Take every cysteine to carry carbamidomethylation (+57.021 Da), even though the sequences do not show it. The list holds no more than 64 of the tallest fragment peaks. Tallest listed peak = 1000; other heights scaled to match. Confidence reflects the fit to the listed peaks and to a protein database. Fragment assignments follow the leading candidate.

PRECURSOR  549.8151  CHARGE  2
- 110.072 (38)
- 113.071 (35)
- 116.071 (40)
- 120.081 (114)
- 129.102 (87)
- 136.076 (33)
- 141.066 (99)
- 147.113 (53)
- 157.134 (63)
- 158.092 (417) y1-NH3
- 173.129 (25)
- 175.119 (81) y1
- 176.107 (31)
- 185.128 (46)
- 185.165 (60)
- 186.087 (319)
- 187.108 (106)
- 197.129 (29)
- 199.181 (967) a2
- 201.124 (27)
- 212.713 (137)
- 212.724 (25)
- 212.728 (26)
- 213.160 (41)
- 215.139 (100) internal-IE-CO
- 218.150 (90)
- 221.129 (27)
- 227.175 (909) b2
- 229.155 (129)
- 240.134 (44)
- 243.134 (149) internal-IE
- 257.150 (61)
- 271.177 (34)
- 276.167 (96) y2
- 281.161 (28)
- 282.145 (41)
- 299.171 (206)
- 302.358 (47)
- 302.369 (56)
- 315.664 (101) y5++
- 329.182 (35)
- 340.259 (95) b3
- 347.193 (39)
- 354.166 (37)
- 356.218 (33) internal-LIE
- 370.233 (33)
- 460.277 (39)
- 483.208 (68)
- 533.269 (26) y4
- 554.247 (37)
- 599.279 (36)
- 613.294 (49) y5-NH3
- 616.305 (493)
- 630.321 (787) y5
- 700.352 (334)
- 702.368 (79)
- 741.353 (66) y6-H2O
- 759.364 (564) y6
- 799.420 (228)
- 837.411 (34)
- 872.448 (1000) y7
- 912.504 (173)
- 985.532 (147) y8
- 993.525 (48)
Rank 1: ILIEPNE(me)TR [good]
Molecular formula: C48H83N13O16 | Matched intensity: 59% | Cleavages seen: 7 of 8 | Observed mass: 1097.616 Da | Stretches of unproven order: N6-E7

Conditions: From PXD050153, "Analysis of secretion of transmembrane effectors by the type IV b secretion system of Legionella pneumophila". The analysed material came from Legionella pneumophila. Protease used: trypsin. Measured on Q Exactive (HCD).